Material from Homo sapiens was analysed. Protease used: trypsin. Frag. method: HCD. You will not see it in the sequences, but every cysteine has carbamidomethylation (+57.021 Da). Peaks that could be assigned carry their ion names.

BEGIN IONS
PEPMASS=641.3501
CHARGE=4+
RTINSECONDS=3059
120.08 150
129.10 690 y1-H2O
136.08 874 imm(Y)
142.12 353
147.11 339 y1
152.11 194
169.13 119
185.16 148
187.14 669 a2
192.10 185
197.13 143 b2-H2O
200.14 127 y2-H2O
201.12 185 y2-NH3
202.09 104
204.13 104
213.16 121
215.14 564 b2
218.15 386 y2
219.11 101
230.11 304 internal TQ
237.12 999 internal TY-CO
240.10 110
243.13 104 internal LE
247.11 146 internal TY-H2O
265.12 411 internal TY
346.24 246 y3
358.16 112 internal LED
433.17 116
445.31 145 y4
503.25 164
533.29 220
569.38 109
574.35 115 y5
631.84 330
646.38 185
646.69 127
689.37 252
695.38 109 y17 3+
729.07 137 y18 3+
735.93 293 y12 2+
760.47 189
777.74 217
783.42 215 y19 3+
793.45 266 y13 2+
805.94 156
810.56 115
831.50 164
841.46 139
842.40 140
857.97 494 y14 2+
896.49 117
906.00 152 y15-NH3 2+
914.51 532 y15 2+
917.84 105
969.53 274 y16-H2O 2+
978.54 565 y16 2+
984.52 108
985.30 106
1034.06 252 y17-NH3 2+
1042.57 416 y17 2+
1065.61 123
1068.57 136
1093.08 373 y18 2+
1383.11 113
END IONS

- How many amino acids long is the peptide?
  It has 21 residues.

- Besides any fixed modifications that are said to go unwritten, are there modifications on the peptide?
  No, nothing to report.

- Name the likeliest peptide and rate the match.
  LTYTQQLEDLKRQLEEEVKAK
Assignment confidence: 99%
Alternatives: none in contention